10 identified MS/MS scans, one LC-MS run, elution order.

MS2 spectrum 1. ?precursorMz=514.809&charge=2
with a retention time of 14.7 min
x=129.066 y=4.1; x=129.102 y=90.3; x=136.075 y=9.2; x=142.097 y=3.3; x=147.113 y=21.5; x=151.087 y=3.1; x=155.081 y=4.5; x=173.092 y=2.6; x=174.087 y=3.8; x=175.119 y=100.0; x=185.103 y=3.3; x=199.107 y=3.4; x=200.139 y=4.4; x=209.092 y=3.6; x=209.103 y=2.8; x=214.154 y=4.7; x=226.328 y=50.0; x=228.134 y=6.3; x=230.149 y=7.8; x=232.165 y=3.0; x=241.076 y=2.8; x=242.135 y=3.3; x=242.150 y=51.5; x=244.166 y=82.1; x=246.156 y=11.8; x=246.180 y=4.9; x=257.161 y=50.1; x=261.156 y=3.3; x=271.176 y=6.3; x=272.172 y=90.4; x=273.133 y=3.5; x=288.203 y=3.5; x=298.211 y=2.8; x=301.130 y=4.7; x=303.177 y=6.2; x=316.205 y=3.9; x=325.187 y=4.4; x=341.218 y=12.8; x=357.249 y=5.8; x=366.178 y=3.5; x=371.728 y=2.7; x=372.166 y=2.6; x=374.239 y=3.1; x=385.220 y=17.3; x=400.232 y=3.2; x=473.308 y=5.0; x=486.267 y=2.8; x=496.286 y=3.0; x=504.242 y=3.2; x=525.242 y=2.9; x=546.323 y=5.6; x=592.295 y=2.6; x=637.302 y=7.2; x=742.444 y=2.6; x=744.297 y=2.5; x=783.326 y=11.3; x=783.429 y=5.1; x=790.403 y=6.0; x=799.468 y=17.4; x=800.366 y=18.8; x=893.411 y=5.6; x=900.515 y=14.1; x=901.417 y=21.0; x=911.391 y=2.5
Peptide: KTGPVATQVK
Certainty: 0.99
Modifications: none
Molecular formula: C45H81N13O14
Peak labels:
147.113: y1
246.180: y2
374.239: y3
546.323: y5
742.444: y7
371.728: y7(2+)
799.468: y8
400.232: y8(2+)
900.515: y9
230.149: b2
242.150: b5(2+)
783.429: b8
129.102: y1-H2O

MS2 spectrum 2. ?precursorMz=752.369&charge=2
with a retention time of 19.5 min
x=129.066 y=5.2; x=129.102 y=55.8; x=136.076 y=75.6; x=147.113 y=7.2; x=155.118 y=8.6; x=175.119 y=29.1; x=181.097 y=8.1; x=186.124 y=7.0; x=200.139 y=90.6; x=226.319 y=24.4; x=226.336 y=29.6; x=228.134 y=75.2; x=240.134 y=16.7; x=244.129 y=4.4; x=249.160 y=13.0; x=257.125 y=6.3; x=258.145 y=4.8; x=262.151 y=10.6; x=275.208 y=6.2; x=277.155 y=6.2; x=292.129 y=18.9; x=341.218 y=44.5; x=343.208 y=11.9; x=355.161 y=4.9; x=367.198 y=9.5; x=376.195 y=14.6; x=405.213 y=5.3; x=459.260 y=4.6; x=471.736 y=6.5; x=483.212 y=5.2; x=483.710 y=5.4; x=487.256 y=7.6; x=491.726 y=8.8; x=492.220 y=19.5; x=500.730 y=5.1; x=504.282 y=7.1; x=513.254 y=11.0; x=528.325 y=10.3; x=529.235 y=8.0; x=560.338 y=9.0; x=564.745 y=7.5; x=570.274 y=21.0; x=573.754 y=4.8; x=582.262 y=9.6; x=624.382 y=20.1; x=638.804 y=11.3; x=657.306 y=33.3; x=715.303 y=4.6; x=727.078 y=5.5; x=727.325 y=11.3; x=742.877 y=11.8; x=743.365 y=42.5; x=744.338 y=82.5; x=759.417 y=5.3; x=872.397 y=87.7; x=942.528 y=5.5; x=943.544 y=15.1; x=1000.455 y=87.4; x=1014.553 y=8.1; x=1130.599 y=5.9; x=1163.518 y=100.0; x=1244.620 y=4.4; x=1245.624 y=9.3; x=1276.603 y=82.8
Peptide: QVLYQQSSGHNSR
Certainty: 0.99
Modifications: none
Molecular formula: C62H98N22O22
Peak labels:
175.119: y1
262.151: y2
376.195: y3
513.254: y4
570.274: y5
657.306: y6
744.338: y7
872.397: y8
1000.455: y9
500.730: y9(2+)
1163.518: y10
582.262: y10(2+)
1276.603: y11
638.804: y11(2+)
228.134: b2
341.218: b3
504.282: b4
491.726: y9-H2O(2+)
492.220: y9-NH3(2+)
573.754: y10-NH3(2+)
487.256: b4-NH3
200.139: a2
743.365: precursor-H2O(2+)
249.160: int(LY-CO)
257.125: int(QQ)
277.155: int(LY)
292.129: int(YQ)
405.213: int(LYQ)
136.076: Imm-Y

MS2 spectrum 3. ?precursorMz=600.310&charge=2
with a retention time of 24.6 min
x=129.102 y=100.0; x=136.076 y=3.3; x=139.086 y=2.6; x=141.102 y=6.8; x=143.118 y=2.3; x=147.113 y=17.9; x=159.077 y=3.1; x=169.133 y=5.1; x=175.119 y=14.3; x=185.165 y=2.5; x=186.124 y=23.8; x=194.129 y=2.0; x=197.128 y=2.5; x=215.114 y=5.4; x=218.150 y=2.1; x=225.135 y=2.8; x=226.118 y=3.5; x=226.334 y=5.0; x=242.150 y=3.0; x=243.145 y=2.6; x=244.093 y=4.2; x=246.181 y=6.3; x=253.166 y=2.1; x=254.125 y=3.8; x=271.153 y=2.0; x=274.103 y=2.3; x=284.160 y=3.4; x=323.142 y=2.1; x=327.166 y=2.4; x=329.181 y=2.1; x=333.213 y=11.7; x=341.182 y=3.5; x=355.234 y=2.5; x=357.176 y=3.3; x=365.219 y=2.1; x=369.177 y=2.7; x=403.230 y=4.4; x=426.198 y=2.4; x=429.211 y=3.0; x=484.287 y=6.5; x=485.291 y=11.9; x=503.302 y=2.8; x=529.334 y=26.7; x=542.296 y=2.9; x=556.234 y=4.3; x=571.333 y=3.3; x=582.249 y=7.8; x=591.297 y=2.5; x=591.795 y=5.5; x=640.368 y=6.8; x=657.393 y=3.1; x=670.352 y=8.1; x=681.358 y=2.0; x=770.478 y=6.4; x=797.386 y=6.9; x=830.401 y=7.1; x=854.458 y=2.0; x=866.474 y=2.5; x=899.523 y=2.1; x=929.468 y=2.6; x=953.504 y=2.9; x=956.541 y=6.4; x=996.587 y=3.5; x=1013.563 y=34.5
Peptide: NRVPSAGDVER
Certainty: 0.90
Modifications: none
Molecular formula: C48H82N18O18
Peak labels:
175.119: y1
403.230: y3
830.401: y8
929.468: y9
271.153: b2
797.386: b8
254.125: b2-NH3
591.795: precursor-NH3(2+)

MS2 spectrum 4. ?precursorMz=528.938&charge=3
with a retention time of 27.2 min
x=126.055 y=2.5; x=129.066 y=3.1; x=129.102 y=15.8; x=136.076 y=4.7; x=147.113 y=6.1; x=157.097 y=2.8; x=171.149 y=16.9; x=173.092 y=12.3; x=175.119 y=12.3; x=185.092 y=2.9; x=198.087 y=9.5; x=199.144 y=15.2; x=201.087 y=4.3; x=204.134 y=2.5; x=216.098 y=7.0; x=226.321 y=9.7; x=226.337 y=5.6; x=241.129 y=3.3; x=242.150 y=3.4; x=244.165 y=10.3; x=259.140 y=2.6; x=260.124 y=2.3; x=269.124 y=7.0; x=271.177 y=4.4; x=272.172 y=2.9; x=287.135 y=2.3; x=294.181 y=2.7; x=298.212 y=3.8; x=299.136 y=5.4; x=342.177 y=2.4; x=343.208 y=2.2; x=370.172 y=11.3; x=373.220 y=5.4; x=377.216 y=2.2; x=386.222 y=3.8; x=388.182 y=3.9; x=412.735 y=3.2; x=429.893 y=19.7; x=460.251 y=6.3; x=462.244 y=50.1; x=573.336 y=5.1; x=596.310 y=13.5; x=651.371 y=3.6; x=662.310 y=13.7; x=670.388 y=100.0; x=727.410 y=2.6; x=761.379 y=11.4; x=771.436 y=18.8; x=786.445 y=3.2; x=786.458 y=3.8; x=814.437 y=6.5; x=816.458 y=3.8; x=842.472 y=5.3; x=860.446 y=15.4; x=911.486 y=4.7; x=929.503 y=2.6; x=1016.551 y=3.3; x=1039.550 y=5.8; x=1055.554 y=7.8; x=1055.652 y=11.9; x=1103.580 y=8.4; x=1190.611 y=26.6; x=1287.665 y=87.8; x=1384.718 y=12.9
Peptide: EAPPSSTESSIRPAR
Certainty: 0.99
Modifications: none
Molecular formula: C65H109N21O25
Peak labels:
175.119: y1
343.208: y3
786.458: y7
1016.551: y9
1103.580: y10
1190.611: y11
1287.665: y12
429.893: y12(3+)
1384.718: y13
462.244: y13(3+)
201.087: b2
173.092: a2
Apparently also in the isolation window: VVVVGDQSAGK (2+, m/z 529.79): y1 147.113, b2 199.144, y2 204.134, b3 298.212, y7 662.310, y8 761.379, y9 860.446

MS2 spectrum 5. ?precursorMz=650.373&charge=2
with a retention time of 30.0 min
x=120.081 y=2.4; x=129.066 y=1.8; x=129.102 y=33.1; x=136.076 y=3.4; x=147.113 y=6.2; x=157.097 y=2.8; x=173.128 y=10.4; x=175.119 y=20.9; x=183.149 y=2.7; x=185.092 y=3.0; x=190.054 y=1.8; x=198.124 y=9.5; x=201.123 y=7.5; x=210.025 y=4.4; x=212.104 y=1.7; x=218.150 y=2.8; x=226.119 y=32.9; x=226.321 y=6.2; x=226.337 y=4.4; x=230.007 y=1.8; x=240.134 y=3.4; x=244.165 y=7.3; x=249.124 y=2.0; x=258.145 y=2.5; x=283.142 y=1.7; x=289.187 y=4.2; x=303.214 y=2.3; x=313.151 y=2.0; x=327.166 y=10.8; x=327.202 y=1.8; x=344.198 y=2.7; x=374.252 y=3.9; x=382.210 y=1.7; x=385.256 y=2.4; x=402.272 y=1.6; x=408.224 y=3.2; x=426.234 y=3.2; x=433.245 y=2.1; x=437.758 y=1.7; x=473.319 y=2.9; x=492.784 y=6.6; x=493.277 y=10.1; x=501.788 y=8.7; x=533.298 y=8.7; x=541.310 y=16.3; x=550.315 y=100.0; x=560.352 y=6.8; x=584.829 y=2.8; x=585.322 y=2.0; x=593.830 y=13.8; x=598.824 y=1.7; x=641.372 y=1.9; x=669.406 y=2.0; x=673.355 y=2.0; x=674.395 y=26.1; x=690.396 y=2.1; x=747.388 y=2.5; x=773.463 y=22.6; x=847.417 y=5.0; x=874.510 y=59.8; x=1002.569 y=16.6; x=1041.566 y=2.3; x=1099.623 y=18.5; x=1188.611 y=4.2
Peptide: LSPQTVNSVAKR
Certainty: 0.99
Modifications: none
Molecular formula: C55H98N18O18
Peak labels:
175.119: y1
303.214: y2
374.252: y3
473.319: y4
560.352: y5
674.395: y6
773.463: y7
874.510: y8
437.758: y8(2+)
1002.569: y9
501.788: y9(2+)
1099.623: y10
550.315: y10(2+)
593.830: y11(2+)
201.123: b2
426.234: b4
492.784: y9-H2O(2+)
493.277: y9-NH3(2+)
541.310: y10-H2O(2+)
584.829: y11-H2O(2+)
585.322: y11-NH3(2+)
408.224: b4-H2O
173.128: a2
641.372: precursor-H2O(2+)
157.097: int(SP-CO)
185.092: int(SP)
198.124: int(PQ-CO)
226.119: int(PQ)
240.134: int(SVA-H2O)
258.145: int(SVA)
313.151: int(SPQ)
327.166: int(PQT)

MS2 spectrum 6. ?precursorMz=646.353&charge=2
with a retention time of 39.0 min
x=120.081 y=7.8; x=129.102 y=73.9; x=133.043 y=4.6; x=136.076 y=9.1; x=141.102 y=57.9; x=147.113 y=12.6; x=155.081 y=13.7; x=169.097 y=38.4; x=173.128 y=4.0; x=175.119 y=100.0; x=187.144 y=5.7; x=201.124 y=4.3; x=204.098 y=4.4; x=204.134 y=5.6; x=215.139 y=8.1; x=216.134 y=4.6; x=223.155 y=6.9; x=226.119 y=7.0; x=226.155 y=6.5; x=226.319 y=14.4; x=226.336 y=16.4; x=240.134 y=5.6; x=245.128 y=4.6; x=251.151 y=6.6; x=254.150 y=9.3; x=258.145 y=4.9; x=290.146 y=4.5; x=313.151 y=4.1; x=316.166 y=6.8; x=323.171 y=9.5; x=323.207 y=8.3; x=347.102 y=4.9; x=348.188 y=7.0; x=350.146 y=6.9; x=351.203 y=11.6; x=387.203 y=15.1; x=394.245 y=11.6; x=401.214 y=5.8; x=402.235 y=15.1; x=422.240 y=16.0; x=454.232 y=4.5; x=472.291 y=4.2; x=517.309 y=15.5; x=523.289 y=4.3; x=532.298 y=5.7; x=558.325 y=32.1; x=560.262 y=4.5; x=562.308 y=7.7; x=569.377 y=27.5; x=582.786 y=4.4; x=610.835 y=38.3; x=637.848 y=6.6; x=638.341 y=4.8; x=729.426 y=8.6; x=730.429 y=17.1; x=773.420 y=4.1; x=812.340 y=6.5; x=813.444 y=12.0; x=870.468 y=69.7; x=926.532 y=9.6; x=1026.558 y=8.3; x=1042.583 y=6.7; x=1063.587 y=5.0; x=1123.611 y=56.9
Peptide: APPGVPSQPIGSGK
Certainty: 0.99
Modifications: none
Molecular formula: C57H94N16O18
Peak labels:
147.113: y1
204.134: y2
348.188: y4
558.325: y6
773.420: y8
870.468: y9
1026.558: y11
1123.611: y12
562.308: y12(2+)
610.835: y13(2+)
169.097: b2
323.171: b4
422.240: b5
129.102: y1-H2O
141.102: a2
394.245: a5
240.134: int(IGS-H2O)
254.150: int(PGV)
258.145: int(IGS)
313.151: int(PSQ)
351.203: int(PPGV)
523.289: int(PSQPI)

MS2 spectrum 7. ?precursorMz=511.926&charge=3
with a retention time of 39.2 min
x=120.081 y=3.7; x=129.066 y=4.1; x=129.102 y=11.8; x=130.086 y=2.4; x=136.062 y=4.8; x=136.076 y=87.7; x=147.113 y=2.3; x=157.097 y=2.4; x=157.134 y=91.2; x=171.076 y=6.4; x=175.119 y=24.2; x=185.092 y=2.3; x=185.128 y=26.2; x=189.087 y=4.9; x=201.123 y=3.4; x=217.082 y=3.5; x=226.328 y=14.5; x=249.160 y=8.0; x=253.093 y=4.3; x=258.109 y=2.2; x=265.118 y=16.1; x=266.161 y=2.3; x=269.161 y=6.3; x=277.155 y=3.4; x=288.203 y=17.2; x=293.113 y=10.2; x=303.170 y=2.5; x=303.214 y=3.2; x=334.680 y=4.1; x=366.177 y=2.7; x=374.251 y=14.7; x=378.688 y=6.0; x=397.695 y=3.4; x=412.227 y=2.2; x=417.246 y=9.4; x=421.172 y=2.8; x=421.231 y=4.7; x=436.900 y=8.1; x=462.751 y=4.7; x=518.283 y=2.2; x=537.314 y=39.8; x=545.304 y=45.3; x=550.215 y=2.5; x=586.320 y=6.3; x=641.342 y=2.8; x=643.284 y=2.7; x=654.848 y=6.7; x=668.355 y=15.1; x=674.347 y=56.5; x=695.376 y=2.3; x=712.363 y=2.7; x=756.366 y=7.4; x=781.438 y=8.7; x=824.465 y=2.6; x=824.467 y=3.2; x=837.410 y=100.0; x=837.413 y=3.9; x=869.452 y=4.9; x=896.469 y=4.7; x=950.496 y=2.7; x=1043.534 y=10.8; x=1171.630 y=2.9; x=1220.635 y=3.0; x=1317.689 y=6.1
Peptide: TDPSSADKTLLEEK
Certainty: 0.90
Modifications: none
Molecular formula: C64H108N16O27
Peak labels:
147.113: y1
518.283: y4
1220.635: y11
1317.689: y12
217.082: b2
129.102: y1-H2O
130.086: y1-NH3
189.087: a2
Apparently also in the isolation window: ALYEQEIR (2+, m/z 511.27): y1 175.119, b2 185.128, y2 288.203, y3 417.246, y4 545.304, y5 674.347, y6 837.410, y7 950.496

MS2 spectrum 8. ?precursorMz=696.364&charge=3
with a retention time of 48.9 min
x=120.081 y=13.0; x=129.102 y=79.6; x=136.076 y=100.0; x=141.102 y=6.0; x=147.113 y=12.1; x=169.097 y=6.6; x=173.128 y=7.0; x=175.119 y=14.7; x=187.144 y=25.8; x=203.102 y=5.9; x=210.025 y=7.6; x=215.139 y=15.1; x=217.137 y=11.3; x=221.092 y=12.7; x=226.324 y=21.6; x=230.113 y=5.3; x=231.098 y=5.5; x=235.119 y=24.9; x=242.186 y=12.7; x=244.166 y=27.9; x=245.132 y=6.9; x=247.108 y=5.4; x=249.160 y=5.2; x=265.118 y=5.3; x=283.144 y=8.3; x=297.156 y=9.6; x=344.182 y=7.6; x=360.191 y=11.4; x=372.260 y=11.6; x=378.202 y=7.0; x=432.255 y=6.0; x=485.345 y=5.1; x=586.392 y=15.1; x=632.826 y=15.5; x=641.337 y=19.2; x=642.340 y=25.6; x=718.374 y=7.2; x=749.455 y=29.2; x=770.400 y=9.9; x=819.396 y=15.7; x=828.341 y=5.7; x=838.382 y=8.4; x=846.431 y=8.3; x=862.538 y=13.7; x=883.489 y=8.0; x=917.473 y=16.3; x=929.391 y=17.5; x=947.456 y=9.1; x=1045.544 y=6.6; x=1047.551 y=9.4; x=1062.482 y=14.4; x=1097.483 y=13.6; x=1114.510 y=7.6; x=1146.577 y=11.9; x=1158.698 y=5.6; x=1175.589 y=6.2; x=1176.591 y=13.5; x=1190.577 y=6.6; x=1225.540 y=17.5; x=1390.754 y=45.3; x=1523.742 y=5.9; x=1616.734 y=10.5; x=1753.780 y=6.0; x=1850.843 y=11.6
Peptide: YGMNPHQTPAQLYTLKPK
Certainty: 0.99
Modifications: none
Molecular formula: C95H147N25O26S
Peak labels:
147.113: y1
244.166: y2
372.260: y3
485.345: y4
586.392: y5
749.455: y6
862.538: y7
1158.698: y10
221.092: b2
828.341: b7
929.391: b8
1097.483: b10
1225.540: b11
129.102: y1-H2O
297.156: int(PAQ)
360.191: int(LYT-H2O)
378.202: int(LYT)
136.076: Imm-Y

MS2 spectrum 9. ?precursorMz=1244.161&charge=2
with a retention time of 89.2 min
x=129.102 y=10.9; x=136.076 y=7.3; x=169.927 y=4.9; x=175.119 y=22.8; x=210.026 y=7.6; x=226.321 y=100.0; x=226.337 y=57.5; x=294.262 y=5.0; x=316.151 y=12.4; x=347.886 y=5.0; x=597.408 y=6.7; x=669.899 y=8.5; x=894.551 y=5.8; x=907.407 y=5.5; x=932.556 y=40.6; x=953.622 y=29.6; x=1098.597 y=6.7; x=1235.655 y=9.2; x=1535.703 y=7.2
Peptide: YEESDLGLLEGGVGDSRLPLVLR
Certainty: 0.90
Modifications: none
Molecular formula: C109H179N29O37
Peak labels:
175.119: y1
597.408: y5
953.622: y8
669.899: y13(2+)
932.556: y18(2+)
907.407: b8
1235.655: precursor-NH3(2+)
316.151: int(SDL)
136.076: Imm-Y

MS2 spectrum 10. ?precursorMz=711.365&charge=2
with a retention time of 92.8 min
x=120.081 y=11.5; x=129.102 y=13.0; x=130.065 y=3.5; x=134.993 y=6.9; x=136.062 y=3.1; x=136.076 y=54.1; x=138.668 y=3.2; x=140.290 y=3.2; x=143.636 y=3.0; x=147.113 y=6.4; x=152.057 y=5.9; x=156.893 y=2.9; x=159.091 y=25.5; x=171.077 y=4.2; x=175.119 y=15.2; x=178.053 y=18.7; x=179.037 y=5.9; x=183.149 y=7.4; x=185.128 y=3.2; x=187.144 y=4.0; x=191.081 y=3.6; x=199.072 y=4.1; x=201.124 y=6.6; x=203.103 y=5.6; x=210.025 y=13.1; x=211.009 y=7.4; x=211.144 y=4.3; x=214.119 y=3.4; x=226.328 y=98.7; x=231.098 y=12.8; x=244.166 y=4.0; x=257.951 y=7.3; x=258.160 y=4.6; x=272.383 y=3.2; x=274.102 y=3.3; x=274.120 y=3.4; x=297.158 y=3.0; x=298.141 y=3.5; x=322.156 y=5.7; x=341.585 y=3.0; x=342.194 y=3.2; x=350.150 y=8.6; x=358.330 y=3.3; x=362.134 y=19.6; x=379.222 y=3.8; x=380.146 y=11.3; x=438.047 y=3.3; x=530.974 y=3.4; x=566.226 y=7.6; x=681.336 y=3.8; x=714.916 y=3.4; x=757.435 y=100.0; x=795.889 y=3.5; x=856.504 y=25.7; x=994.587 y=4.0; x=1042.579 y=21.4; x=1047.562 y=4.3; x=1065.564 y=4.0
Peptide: DTYWVPISWVR
Certainty: 0.90
Modifications: none
Molecular formula: C69H96N16O17
Peak labels:
175.119: y1
757.435: y6
379.222: y6(2+)
856.504: y7
1042.579: y8
380.146: b3
566.226: b4
199.072: b2-H2O
362.134: b3-H2O
183.149: int(PI-CO)
201.124: int(IS)
211.144: int(PI)
274.120: int(SW)
322.156: int(YW-CO)
350.150: int(YW)
136.076: Imm-Y
159.091: Imm-W

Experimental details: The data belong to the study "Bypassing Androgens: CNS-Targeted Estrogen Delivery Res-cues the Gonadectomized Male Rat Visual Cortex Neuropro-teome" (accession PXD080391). Sample species: Rattus norvegicus. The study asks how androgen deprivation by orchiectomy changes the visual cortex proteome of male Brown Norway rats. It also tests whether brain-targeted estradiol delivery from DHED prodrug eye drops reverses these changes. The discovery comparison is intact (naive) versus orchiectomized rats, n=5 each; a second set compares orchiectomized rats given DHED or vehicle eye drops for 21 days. Sample conditions: strain: Brown Norway; material: visual cortex. Protein digestion was performed with trypsin. Analysis was carried out on Orbitrap Exploris 480.